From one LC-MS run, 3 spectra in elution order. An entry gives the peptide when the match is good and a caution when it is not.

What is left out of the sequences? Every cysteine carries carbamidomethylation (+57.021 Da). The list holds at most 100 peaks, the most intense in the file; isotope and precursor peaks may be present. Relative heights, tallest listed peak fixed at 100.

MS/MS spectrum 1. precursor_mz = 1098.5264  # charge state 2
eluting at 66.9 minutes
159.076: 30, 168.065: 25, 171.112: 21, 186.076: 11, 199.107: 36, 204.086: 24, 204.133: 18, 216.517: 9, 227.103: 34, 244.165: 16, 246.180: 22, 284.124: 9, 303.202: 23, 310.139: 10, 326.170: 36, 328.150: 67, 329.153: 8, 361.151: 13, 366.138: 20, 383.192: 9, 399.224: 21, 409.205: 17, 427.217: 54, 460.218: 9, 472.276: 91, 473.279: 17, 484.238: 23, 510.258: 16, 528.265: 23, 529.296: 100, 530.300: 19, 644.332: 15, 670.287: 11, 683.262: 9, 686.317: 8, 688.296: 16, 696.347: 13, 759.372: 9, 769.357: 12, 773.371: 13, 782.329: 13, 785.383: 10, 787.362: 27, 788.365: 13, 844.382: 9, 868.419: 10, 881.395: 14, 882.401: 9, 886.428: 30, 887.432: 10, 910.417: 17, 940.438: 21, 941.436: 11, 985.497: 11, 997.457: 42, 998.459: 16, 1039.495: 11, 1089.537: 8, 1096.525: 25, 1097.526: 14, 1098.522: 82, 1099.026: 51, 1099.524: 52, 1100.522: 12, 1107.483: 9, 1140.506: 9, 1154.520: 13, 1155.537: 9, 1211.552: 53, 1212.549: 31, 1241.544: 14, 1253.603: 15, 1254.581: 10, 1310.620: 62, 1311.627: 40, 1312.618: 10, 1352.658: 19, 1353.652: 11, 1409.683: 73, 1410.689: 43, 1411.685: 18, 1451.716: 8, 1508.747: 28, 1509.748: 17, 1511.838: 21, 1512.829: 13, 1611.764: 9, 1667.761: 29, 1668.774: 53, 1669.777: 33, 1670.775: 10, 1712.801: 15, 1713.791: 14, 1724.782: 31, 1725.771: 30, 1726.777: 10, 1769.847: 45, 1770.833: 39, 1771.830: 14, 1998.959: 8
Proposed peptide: no confident match

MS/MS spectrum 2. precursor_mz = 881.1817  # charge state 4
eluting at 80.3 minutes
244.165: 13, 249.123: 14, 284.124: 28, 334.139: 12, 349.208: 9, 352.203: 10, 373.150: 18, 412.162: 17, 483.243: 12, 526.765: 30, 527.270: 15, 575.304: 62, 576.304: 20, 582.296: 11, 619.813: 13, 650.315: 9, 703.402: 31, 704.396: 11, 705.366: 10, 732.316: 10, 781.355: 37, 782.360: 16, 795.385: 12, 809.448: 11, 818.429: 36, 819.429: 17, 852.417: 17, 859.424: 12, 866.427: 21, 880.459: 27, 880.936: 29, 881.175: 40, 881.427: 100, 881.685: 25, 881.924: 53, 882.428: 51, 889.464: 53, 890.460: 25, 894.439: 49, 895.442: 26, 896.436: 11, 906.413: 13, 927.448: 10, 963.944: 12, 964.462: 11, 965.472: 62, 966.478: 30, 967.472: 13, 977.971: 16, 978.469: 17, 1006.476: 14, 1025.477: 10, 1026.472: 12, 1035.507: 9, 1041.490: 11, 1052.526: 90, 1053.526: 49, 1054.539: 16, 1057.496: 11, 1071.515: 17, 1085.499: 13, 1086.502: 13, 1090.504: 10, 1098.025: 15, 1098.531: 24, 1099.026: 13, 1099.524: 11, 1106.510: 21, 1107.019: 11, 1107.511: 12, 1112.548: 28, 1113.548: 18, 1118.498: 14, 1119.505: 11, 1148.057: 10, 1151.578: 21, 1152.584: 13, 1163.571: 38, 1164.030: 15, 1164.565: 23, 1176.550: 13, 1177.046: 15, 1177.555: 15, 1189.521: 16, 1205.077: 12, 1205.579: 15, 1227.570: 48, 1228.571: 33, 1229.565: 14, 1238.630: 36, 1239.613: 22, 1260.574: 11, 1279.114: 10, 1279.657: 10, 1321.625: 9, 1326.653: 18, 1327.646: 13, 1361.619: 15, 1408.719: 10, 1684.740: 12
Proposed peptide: DTK(me3)TYMLAFDVNDEKNWGLSVYADKPETTK - highly likely, 85%
Modifications: trimethylation on K3 | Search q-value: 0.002 | Protein: Alpha-1-acid glycoprotein 1 (ORM1, P02763) | Position in protein: 124-153
Identified fragments: 349.208 y3 +TTK, 575.304 y5 +PE, 703.402 y6 +K, 352.203 y6^2+, 818.429 y7 +D, 889.464 y8 +A, 1052.526 y9 +Y, 526.765 y9^2+, 1151.578 y10 +V, 1238.630 y11 +S, 619.813 y11^2+, 1408.719 y13 +GL, 1098.025 y19^2+, 1205.077 y21^2+ +DV, 964.462 b16^2+, 1057.496 b17^2+ +W, 1035.507 y9-NH3, 334.139 int AFD, 527.270 y9^2+ isotope, 576.304 y5 isotope, 819.429 y7 isotope, 890.460 y8 isotope, 1053.526 y9 isotope, 1098.531 y19^2+ isotope, 1099.026 y19^2+ 2nd isotope, 1099.524 y19^2+ 3rd isotope, 1152.584 y10 isotope, 1205.579 y21^2+ isotope

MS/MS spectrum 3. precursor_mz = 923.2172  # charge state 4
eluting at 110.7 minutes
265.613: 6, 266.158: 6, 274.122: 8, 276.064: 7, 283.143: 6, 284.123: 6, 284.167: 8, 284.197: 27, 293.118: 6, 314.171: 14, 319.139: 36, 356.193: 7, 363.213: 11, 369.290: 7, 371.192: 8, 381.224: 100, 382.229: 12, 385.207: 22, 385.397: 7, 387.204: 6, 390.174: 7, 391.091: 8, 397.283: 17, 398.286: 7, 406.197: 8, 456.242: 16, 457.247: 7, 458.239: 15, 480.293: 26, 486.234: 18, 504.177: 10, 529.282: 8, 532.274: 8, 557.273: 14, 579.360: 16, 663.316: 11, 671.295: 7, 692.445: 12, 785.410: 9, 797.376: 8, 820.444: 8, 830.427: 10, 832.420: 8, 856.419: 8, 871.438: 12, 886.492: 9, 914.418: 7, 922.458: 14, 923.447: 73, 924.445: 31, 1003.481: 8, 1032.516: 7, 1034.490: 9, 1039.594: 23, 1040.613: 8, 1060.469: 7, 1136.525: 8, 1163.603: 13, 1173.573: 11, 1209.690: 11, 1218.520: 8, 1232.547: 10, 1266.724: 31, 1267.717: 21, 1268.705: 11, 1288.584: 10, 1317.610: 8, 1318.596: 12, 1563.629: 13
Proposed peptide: GNFLAANDQELDCDILQLEYVGGISM(ox)LIVVPHK with an M+2 precursor - highly likely, 90%
Modifications: oxidation on M26 | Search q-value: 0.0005 | Protein: Heparin cofactor 2 (SERPIND1, P05546) | Position in protein: 330-362
Identified fragments: 284.167 y2 +HK, 381.224 y3 +P, 480.293 y4 +V, 579.360 y5 +V, 692.445 y6 +I, 1039.594 y9 +SM(ox)L, 1209.690 y11 +GI, 1266.724 y12 +G, 319.139 b3 +GNF, 1060.469 b10, 1288.584 b12 +LD, 1563.629 b14 +CD, 266.158 y2-H2O, 363.213 y3-H2O, 820.444 y15-H2O^2+, 486.234 b5-NH3, 557.273 b6-NH3, 276.064 int DC, 371.192 int QEL, 391.091 int DCD, 406.197 int LEY, 504.177 int LDCD, 382.229 y3 isotope

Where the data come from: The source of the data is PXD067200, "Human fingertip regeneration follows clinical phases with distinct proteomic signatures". The sample was taken from Homo sapiens. Recorded for this sample: material: wound fluid; clinical group: fingertip amputation wound; treatment: silicone finger cap. The digest was prepared with trypsin. Spectra were acquired on Q Exactive HF.